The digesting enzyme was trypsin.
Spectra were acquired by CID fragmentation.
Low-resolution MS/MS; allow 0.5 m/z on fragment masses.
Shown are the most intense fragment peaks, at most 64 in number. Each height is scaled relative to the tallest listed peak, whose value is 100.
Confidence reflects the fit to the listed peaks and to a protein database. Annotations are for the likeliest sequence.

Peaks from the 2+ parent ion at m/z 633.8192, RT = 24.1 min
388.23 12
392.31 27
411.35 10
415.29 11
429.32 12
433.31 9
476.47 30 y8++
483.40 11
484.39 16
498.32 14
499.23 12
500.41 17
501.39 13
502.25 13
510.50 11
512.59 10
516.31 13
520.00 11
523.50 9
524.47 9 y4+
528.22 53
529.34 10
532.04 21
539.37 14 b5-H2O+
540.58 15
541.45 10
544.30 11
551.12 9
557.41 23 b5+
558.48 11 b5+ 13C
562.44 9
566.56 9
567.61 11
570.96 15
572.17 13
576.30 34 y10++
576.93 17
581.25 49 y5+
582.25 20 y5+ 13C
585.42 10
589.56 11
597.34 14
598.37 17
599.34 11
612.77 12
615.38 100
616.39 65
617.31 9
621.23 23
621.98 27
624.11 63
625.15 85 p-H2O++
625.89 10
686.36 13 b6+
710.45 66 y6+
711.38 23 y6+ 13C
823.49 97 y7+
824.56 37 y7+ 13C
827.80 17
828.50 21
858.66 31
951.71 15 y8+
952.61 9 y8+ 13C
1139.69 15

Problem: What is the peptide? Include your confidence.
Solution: DAEKLEGTFTR
Match confidence: near certain

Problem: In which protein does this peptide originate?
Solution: Small ribosomal subunit protein uS4 (rpsD, P21466), residues 168 to 178.

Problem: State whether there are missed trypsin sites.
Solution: 1, on the C-terminal side of K4.

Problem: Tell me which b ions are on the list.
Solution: b5 and b6.